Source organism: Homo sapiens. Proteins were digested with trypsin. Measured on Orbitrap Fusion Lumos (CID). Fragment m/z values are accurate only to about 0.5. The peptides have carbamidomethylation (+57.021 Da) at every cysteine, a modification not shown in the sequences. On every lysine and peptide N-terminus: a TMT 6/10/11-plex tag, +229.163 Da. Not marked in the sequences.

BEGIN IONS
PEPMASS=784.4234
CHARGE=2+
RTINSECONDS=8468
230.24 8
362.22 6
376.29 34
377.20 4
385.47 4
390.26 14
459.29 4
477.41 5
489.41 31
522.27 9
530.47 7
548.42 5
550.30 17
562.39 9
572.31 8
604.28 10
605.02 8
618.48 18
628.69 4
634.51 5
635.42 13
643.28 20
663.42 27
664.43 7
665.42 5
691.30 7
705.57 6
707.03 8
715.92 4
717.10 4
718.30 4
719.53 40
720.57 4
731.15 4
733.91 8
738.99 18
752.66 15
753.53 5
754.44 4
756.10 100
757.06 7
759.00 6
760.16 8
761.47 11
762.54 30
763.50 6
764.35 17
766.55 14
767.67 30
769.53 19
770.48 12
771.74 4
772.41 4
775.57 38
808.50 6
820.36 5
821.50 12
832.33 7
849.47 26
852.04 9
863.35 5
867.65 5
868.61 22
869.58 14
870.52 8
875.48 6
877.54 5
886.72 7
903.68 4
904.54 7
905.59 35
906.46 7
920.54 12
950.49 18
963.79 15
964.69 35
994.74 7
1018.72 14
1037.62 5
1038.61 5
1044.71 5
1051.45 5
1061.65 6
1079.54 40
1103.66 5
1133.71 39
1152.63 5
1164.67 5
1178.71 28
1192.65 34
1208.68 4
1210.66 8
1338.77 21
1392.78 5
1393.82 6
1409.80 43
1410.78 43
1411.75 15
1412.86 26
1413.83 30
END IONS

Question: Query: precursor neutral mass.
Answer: Applying (m/z − 1.00728) × 2 yields 1566.832 Da.

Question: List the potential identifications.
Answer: CCLWTELK
Confidence in the match: 99%
Next best: none in contention

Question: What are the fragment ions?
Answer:
* 376.29 = y1 +K
* 489.41 = y2 +L
* 618.48 = y3 +E
* 719.53 = y4 +T
* 905.59 = y5 +W
* 1018.72 = y6 +L
* 1178.71 = y7 +C
* 390.26 = b1 +C
* 550.30 = b2 +C
* 663.42 = b3 +L
* 849.47 = b4 +W
* 950.49 = b5 +T
* 1079.54 = b6 +E
* 1192.65 = b7 +L
* 1061.65 = b6-H2O
* 362.22 = a1
* 522.27 = a2
* 635.42 = a3
* 821.50 = a4
* 1164.67 = a7
* 775.57 = precursor-H2O²⁺
* 377.20 = y1 M+1
* 664.43 = b3 M+1
* 720.57 = y4 M+1
* 906.46 = y5 M+1

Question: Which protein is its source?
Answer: HAUS augmin-like complex subunit 5 (HAUS5, O94927), residues 349 to 356.

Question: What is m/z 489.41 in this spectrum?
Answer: Assignment for m/z 489.41: y2, i.e. the last 2 residues (LK), charge 1+.

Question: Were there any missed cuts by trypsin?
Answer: No, none.